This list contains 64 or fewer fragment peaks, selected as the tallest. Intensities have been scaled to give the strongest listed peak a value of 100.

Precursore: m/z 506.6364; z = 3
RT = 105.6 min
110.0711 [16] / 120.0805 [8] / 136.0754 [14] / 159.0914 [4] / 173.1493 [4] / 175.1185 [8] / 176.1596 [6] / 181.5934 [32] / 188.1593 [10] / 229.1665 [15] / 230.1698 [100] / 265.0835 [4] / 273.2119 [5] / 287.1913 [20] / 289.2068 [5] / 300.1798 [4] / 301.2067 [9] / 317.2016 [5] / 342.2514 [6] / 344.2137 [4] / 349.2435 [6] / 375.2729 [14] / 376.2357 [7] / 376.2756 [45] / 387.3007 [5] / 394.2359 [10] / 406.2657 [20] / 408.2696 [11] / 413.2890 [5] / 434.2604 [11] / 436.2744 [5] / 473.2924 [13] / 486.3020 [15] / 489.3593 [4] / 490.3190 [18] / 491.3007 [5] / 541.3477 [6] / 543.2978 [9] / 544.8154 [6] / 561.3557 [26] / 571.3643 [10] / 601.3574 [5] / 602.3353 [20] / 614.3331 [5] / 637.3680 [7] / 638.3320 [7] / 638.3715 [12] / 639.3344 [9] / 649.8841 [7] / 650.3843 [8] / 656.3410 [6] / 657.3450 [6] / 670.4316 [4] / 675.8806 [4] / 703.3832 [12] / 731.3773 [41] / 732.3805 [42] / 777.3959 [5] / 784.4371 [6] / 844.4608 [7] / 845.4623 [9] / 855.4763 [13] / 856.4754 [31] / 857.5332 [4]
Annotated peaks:
y1+ +K[+229.1629]	376.2756
y2+ +N	490.3190
y3+ +A	561.3557
b1+ +[+229.1629]-A	301.2067
b3+ +AT	473.2924
b4+ +E	602.3353
b5+ +E	731.3773
b6+ +L	844.4608
a1+	273.2119
a5+	703.3832
whole tag	230.1698
Peptide: [+229.1629]-AATEELLANK[+229.1629]
Match confidence: 0.99
Modified residues: a TMT 6/10/11-plex tag on the N-terminus and a TMT 6/10/11-plex tag on K10
Molecular formula: C61[13C]8H118N14[15N]2O21
Precursor mass error: +0.5 ppm
Intensity explained: 37%
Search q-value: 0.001
Observed mass: 1516.887 Da
Stretches of unproven order: A2-T3

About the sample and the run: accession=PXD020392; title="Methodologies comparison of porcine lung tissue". Sample from Sus scrofa domesticus. The sample: material: lung tissue; tmt mix: control and hydrogen sulfide inhalation lung samples; fraction: fraction 4. Digestion protease: trypsin. MS2 spectra: HCD, acquired on Orbitrap Fusion Lumos.